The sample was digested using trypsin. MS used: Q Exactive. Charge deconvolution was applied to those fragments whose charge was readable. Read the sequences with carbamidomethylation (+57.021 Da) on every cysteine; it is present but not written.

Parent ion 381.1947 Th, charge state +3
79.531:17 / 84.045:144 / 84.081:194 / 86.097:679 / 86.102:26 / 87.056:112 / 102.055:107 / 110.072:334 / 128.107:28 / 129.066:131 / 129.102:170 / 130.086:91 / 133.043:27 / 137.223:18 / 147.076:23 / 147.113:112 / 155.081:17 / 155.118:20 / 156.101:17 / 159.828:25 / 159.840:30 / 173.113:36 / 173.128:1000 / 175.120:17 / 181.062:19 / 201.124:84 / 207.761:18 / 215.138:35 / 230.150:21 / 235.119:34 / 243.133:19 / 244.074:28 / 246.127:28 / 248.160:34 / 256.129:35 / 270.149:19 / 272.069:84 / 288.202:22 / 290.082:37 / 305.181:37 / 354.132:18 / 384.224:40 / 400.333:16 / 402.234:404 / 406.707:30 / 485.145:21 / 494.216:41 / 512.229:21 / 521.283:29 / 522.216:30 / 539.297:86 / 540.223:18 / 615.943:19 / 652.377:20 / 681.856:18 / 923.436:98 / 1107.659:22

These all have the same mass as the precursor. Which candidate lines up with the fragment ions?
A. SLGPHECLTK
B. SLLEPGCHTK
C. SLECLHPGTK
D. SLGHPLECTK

SLECLHPGTK, listed as C. A count of matched b and y ions gives 4 for A, 3 for B, 9 for C and 3 for D.

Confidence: confident, 99%
Fragment annotation:
  84.045 immonium E-H2O
  84.081 immonium K-NH3
  86.097 immonium L/I
  102.055 immonium E
  110.072 immonium H
  129.102 y1-H2O
  130.086 y1-NH3
  133.043 immonium C(cam)
  147.113 y1
  155.081 int. PG
  173.128 a2
  201.124 b2
  215.138 int. LE-CO
  230.150 y2-H2O
  235.119 int. HP
  243.133 int. LE
  248.160 y2
  256.129 int. PGT
  270.149 y5²⁺
  272.069 int. EC-H2O
  290.082 int. EC
  305.181 y3
  384.224 y4-H2O
  402.234 y4
  406.707 y7²⁺
  521.283 y5-H2O
  539.297 y5
  540.223 int. ECLH
  652.377 y6
  923.436 y8-H2O